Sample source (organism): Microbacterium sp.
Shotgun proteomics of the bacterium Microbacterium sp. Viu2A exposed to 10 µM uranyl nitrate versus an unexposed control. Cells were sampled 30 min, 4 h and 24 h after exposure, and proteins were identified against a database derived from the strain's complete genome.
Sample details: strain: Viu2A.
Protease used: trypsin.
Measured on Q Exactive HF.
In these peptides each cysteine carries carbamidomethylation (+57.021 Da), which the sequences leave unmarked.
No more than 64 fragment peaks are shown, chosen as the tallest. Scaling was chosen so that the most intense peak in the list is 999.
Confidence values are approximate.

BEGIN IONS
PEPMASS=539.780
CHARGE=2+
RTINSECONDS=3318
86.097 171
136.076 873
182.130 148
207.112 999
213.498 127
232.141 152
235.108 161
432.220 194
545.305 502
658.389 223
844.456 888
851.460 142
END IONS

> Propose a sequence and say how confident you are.
  AYGELLAEGR [firm, 99%]

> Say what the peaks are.
| m/z | ion |
|---|---|
| 207.112 | a2 |
| 844.456 | y8 |
| 136.076 | imm(Y) |
| 545.305 | y5 |
| 658.389 | y6 |
| 432.220 | y4 |
| 86.097 | imm(L/I) |
| 235.108 | b2 |
| 232.141 | y2 |

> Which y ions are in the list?
y2, y4, y5, y6 and y8.

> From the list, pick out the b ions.
b2.

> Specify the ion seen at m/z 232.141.
The peak at m/z 232.141 is y2: the last 2 residues (GR), charge 1+.

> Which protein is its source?
Trehalose-6-phosphate synthase (PWF71_09415, A0AAJ5SJM2, Microbacterium maritypicum), residues 290 to 299; the same sequence is also encoded elsewhere (other genes: 1).